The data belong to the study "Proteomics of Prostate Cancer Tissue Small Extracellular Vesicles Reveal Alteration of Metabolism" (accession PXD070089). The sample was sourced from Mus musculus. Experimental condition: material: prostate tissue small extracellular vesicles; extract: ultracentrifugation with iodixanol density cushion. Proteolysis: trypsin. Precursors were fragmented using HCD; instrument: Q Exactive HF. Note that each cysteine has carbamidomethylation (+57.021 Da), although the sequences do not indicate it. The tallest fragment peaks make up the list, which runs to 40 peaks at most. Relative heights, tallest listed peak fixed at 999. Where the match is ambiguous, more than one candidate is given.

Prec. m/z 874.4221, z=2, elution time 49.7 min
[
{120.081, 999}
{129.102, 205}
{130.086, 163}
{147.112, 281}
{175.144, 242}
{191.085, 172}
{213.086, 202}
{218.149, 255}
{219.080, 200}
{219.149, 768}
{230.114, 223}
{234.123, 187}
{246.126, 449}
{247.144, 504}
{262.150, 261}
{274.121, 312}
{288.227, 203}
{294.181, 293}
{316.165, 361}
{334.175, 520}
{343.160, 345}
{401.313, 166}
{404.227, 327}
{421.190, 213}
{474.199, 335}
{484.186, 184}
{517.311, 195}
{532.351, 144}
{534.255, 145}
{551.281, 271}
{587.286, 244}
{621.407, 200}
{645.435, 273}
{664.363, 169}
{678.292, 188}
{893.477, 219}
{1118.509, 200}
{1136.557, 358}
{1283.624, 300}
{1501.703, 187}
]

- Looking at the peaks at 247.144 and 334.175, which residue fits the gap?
  The gap equals 87.031 and corresponds to serine (S), which has a residue mass of 87.032.

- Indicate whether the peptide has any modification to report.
  No, none to report.

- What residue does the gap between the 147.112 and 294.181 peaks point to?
  The difference is 147.069, which corresponds to phenylalanine (F), residue mass 147.068.

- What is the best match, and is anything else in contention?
  1) VFSMFDQTQIQEFK	0.99

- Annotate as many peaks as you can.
  imm. F = 120.081; y1-H2O = 129.102; y1-NH3 = 130.086; y1 = 147.112; int. SM-CO = 191.085; int. SM = 219.080; a2 = 219.149; int. QT = 230.114; b2 = 247.144; y2 = 294.181; b3-H2O = 316.165; b3 = 334.175; y4-NH3 = 534.255; y4 = 551.281; y5 = 664.363; y7 = 893.477; y9 = 1136.557; y10 = 1283.624; y12 = 1501.703

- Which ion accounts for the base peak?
  The peak at m/z 120.081 is imm. F: the immonium ion of phenylalanine.

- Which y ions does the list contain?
  y1, y2, y4, y5, y7, y9, y10 and y12.